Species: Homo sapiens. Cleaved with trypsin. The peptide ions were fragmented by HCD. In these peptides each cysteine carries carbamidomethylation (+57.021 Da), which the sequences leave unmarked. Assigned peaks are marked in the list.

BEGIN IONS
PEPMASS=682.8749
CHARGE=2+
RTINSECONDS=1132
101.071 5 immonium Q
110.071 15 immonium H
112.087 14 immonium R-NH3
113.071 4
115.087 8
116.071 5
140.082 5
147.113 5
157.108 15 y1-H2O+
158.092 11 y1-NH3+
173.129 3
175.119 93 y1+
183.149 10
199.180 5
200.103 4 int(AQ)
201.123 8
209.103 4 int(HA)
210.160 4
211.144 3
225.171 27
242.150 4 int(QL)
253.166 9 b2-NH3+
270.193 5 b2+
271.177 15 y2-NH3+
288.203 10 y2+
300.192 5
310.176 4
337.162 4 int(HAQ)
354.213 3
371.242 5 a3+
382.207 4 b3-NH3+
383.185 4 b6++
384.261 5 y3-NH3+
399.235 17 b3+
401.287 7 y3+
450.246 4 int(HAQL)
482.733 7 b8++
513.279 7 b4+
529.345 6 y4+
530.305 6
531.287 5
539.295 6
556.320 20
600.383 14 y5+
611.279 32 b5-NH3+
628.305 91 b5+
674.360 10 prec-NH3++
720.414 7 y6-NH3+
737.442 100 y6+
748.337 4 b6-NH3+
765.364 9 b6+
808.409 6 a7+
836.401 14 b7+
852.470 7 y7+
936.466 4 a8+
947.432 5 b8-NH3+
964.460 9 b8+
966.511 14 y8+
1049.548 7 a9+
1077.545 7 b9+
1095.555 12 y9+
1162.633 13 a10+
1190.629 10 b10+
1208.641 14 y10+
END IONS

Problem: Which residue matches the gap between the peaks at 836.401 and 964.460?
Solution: gap=128.059; residue=glutamine (Q); residue mass=128.059

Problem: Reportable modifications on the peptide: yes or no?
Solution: Yes, it bears deamidation on N5.

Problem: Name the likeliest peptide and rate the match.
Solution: RLENN[Deamidated]HAQLLR - firm, 99%

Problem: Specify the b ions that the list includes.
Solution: b2, b3, b4, b5, b6, b7, b8, b9 and b10.

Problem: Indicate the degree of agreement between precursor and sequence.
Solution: Taking 682.8733 as the calculated m/z, the error equals +2.3 ppm.

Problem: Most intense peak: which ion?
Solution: Ion y6+ is the peak at m/z 737.442: the last 6 residues (HAQLLR), charge 1+.